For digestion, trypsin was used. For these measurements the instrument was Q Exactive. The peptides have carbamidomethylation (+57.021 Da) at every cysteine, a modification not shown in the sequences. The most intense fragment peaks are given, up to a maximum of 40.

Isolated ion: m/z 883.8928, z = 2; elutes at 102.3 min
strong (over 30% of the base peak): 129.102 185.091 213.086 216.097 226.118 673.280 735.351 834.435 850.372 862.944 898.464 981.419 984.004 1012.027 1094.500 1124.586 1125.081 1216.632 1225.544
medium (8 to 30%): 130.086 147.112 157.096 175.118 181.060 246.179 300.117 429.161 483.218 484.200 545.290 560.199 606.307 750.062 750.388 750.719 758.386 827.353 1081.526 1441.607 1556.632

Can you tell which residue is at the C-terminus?
Lysine, i.e. K.

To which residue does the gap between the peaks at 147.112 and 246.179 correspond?
Subtraction gives 99.067, which matches the residue mass of valine (V) (99.068).

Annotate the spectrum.
y1-H2O+: 129.10
y1-NH3+: 130.09
y1+: 147.11
y2+: 246.18
internal-PDS: 300.12
internal-PDSE: 429.16
internal-PDSEM: 560.20
y6+: 606.31
b6+: 673.28
y7+: 735.35
y15++: 827.35
y8+: 850.37
y9+: 981.42
y10+: 1094.50
y11+: 1225.54
y13+: 1441.61
y14+: 1556.63

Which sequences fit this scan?
IPDSEMLMDEGTSDVK
Reliability: 99%

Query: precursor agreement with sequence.
Taking 883.8948 as the calculated m/z, the error equals -2.2 ppm.